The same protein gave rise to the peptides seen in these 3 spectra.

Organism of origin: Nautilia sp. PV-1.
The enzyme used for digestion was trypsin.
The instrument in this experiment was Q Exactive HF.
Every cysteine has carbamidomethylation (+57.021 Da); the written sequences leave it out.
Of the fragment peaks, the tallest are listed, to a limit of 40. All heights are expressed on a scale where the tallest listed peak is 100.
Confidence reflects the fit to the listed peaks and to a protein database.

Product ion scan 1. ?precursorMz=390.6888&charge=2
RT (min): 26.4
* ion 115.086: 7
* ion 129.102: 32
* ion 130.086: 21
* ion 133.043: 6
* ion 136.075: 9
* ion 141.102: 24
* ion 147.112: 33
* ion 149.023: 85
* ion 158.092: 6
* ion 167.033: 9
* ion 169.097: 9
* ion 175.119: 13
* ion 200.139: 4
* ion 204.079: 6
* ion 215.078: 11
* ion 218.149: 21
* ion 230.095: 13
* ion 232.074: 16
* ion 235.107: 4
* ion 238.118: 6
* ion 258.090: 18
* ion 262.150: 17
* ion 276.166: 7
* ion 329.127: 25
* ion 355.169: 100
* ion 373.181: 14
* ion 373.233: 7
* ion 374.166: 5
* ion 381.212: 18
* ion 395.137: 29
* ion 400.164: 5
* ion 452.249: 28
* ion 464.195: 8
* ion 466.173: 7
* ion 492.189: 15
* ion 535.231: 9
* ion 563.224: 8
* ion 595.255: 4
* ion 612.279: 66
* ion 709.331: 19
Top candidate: APCAYAK
Certainty: secure, 99%
Fragment annotation: 129.102 (y1-18) | 130.086 (y1-17) | 133.043 (imm(C(cam))) | 136.075 (imm(Y)) | 141.102 (a2) | 147.112 (y1) | 169.097 (b2) | 200.139 (y2-18) | 204.079 (internal-CA-28) | 218.149 (y2) | 230.095 (internal-PC-28) | 232.074 (internal-CA) | 235.107 (internal-AY) | 258.090 (internal-PC) | 329.127 (b3) | 355.169 (y6(2+)) | 381.212 (y3) | 395.137 (internal-CAY) | 400.164 (b4) | 452.249 (y4) | 466.173 (internal-CAYA) | 492.189 (internal-PCAY) | 535.231 (a5) | 563.224 (b5) | 595.255 (y5-17) | 612.279 (y5) | 709.331 (y6)

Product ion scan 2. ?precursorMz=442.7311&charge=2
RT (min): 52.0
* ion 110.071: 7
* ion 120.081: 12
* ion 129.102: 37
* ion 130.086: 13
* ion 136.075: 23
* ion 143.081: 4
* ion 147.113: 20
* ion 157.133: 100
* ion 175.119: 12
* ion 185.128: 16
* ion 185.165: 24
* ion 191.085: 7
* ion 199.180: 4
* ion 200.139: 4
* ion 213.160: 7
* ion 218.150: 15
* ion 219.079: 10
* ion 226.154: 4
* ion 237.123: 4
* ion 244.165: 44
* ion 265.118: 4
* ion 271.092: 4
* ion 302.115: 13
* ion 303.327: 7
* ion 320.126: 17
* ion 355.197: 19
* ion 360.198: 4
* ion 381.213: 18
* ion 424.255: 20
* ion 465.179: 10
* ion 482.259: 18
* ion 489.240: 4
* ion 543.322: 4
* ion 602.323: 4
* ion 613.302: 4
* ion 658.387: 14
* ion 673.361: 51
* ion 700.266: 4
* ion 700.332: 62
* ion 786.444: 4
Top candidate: AISMTYAK
Certainty: secure, 99%
Fragment annotation: 129.102 (y1-18) | 130.086 (y1-17) | 136.075 (imm(Y)) | 147.113 (y1) | 157.133 (a2) | 185.128 (b2) | 191.085 (internal-SM-28) | 200.139 (y2-18) | 218.150 (y2) | 219.079 (internal-SM) | 237.123 (internal-TY-28) | 244.165 (a3) | 265.118 (internal-TY) | 302.115 (internal-SMT-18) | 320.126 (internal-SMT) | 381.213 (y3) | 482.259 (y4) | 613.302 (y5) | 700.332 (y6)
Probable second peptide in the scan: VIAIEANR (2+), giving 175.119 (y1) | 213.160 (b2) | 360.198 (y3) | 489.240 (y4) | 602.323 (y5) | 673.361 (y6) | 786.444 (y7)

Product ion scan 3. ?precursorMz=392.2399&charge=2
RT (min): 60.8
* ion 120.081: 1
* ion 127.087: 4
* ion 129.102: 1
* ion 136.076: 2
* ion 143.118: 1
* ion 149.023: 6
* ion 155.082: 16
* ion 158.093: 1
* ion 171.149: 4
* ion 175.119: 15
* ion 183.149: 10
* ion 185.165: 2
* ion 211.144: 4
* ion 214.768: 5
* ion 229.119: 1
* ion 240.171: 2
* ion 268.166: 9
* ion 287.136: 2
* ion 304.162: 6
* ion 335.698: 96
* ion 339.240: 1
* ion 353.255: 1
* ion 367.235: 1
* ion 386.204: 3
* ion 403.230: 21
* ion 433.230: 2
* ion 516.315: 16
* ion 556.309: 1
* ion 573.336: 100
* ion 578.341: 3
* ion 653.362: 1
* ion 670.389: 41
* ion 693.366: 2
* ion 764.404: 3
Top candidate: LPGIVER
Certainty: secure, 99%
Fragment annotation: 127.087 (internal-PG-28) | 155.082 (internal-PG) | 158.093 (y1-17) | 175.119 (y1) | 183.149 (a2) | 211.144 (b2) | 229.119 (internal-VE) | 240.171 (a3) | 268.166 (b3) | 287.136 (y2-17) | 304.162 (y2) | 335.698 (y6(2+)) | 367.235 (internal-PGIV) | 386.204 (y3-17) | 403.230 (y3) | 516.315 (y4) | 556.309 (y5-17) | 573.336 (y5) | 653.362 (y6-17) | 670.389 (y6)

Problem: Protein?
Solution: cysteine desulfurase (NAMH_0812, B9L9A7, Nautilia profundicola).

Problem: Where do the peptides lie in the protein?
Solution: APCAYAK (106-112), LPGIVER (370-376), AISMTYAK (379-386).

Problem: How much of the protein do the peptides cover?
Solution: The coverage comes to 22 of 390 residues, or 6%.